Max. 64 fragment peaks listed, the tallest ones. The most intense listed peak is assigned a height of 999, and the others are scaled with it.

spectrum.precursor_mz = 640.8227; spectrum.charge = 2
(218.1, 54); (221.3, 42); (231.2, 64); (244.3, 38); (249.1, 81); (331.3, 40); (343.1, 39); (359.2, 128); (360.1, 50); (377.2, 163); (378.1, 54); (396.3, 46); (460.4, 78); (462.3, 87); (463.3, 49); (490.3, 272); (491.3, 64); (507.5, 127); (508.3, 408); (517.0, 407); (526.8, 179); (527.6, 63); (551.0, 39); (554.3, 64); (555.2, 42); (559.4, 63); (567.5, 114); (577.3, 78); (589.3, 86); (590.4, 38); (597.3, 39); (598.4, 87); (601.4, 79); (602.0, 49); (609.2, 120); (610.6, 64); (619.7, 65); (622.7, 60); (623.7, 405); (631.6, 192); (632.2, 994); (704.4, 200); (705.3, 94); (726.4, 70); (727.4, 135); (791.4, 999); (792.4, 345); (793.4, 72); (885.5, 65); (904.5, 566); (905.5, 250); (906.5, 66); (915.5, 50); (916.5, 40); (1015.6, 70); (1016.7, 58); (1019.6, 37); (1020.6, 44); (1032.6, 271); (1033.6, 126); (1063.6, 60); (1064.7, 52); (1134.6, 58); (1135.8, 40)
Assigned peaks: 218.1 (y2); 331.3 (y3); 460.4 (y4); 589.3 (y5); 704.4 (y6); 791.4 (y7); 396.3 (y7++); 904.5 (y8); 1032.6 (y9); 517.0 (y9++); 567.5 (y10++); 249.1 (b2); 377.2 (b3); 490.3 (b4); 577.3 (b5); 1063.6 (b9); 1134.6 (b10); 1015.6 (y9-NH3); 231.2 (b2-H2O); 359.2 (b3-H2O); 221.3 (a2); 462.3 (a4); 632.2 (prec-H2O++); 378.1 (b3 iso1); 491.3 (b4 iso1); 590.4 (y5 iso1); 705.3 (y6 iso1); 792.4 (y7 iso1); 905.5 (y8 iso1); 1033.6 (y9 iso1); 1135.8 (b10 iso1)
Top hit: FTQLSDEEIAK 99%
Modified residues: none
Chemical formula: C56H89N13O21
Monoisotopic mass: 1279.6296 Da
Precursor error: +1.0 ppm
Bond coverage: 10 of 10
From protein: Iron-sulfur cluster carrier protein (HNR31_003783, A0A7W0C0K9)
Position in protein: 78-88
Organism: Thermaerobacillus caldiproteolyticus
Neutral mass: 1279.631 Da

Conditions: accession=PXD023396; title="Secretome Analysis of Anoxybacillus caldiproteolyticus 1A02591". Derived from Thermaerobacillus caldiproteolyticus. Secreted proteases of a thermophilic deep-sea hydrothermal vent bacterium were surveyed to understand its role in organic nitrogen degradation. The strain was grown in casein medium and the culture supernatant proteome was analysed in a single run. The sample: strain: 1A02591; material: culture supernatant (secretome); medium: casein medium (0.3% casein, 0.2% yeast extract, artificial seawater, pH 7.5); time: 12 h growth at 55°C; extract: TCA/acetone precipitated proteins, trypsin digest; genome: JAEILW000000000. Proteins were subjected to digestion with trypsin. The measurements used LTQ Orbitrap Elite as the mass spectrometer and CID for fragmentation. MS2 resolution: low (0.5 m/z tolerance).